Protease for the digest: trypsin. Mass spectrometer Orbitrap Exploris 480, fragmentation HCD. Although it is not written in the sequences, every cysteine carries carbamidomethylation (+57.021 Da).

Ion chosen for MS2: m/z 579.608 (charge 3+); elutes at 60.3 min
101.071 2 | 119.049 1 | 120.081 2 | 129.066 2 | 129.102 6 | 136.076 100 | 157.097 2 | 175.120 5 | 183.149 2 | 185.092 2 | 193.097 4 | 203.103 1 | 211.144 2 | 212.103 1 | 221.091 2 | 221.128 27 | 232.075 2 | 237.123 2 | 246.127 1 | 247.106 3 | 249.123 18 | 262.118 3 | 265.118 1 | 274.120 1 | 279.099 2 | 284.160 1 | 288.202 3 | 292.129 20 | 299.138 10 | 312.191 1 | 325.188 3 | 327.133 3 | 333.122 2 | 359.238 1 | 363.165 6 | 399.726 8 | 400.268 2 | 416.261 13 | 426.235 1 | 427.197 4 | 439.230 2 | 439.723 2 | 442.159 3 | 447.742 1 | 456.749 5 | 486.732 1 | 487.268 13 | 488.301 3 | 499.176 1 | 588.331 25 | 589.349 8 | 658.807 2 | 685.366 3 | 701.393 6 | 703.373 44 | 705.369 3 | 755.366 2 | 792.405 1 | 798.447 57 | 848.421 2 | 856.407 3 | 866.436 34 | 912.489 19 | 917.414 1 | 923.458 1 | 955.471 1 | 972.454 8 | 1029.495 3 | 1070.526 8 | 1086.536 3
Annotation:
y1	175.12
y3	400.27
y8	972.45
y8^2	486.73
y11^2	658.81
b2	157.10
a2	129.10
TAC internal	333.12
Y immonium	136.08
Proposed sequence: GVYTACLPCAEDPKR
P(correct): 90%
Alternative assignments: n/a
PTMs: only the fixed ones | Calculated monoisotopic mass: 1735.8022 Da | Backbone bonds with an ion: 5 of 14 | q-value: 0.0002 | Neutral mass: 1735.802 Da
Likely interfering peptide: AGYYDTAGALR/2 at m/z 579.28, with b2 129.07, y2 288.20, b3 292.13, y3 359.24, y4 416.26, y7 703.37, y8 866.44, y9 1029.50